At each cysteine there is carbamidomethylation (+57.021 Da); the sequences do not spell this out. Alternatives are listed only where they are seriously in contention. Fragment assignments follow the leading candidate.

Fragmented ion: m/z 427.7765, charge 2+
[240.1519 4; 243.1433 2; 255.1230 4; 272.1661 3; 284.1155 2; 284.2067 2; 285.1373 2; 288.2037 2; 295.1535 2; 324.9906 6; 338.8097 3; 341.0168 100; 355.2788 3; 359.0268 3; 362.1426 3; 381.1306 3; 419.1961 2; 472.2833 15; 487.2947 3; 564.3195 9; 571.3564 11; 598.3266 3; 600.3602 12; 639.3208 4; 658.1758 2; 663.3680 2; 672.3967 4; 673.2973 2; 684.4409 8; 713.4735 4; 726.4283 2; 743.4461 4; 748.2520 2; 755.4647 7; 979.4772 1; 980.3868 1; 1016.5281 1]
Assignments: 288.2037 [y2], 472.2833 [y4], 571.3564 [y5], 684.4409 [y6]
ID: LGLVPSIR
Confidence: high, 90%
Not ruled out: -
Modified residues: none
Chemical formula: C39H71N11O10
Mass error: -0.1 ppm
Intensity explained: 14%
Precursor neutral mass: 853.538 Da

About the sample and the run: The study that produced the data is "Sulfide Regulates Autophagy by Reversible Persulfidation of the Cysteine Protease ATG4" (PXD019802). This sample is of Arabidopsis thaliana origin. Sample conditions: genotype: wild type; material: leaf; treatment: abscisic acid; time: 3 h; medium: soil; extract: persulfidated proteins (tag-switch, streptavidin enrichment). Peptides were generated by digestion with trypsin. What were the spectra measured on? TripleTOF 5600.